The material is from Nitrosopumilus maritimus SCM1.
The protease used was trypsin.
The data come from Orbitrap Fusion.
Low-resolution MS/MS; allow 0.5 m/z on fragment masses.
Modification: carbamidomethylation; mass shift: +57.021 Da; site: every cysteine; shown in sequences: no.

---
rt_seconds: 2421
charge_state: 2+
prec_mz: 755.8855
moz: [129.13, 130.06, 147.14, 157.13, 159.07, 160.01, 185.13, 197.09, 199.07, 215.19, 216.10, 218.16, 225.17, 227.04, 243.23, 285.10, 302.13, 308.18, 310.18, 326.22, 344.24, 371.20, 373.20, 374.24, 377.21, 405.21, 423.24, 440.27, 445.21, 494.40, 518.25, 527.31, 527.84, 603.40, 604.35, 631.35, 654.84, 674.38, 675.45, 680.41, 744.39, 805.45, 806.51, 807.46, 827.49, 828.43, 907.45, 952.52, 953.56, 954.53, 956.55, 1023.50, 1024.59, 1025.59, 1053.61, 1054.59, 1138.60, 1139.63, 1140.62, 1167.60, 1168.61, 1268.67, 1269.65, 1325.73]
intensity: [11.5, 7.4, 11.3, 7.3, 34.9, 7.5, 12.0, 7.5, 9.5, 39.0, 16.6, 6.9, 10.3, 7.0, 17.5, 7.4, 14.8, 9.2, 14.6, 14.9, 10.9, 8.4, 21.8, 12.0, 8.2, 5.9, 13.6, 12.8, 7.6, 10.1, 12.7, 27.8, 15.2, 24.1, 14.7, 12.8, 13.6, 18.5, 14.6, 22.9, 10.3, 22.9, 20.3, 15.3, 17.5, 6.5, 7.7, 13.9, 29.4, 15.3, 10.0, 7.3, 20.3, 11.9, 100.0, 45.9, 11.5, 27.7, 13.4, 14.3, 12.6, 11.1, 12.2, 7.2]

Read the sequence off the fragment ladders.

The precursor at m/z 755.8855 with charge 2+ has a neutral mass of 1509.756 Da.

The y ions, taken from the C-terminus, build up from water plus a proton (19.018):
y1 147.14: +128.12 = K/Q
y2 310.18: +163.04 = Y
y3 423.24: +113.06 = L/I
y4 494.40: +71.16 = A
y5 680.41: +186.01 = W
y6 827.49: +147.08 = F
y7 956.55: +129.06 = E
y8 1053.61: +97.06 = P
y9 1167.60: +113.99 = N
y10 1268.67: +101.07 = T
Interval from the last y ion to the full peptide (MH+): 242.09 = a gap consistent with E + L/I, or K/Q + N

b series, read from the N-terminus, beginning at a proton (1.007):
b2 243.23: +242.22 = a gap consistent with E + L/I, or K/Q + N
b3 344.24: +101.01 = T

Combined: <242.22>TNPEFWALY(K/Q). These steps give only the mass of each gap. Read L as L or I.

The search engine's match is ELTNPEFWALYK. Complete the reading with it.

EL accounts for the 242.22 gap (calc. 242.127).
Its calculated mass is 1509.750 Da, and the precursor gives 1509.756.

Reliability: 0.99
Labelled peaks: y(1)-H2O (129.13) | y(1) (147.14) | imm(W) (159.07) | a(2) (215.19) | b(2)-H2O (225.17) | b(2) (243.23) | y(2) (310.18) | b(3)-H2O (326.22) | b(3) (344.24) | y(3)-H2O (405.21) | y(3) (423.24) | b(4)-H2O (440.27) | y(4) (494.40) | a(5) or y(8)(2+) (527.31) | y(5) (680.41) | y(6) (827.49) | y(6) M+1 (828.43) | y(7) (956.55) | y(8) (1053.61) | y(8) M+1 (1054.59) | y(9) (1167.60) | y(9) M+1 (1168.61) | y(10) (1268.67)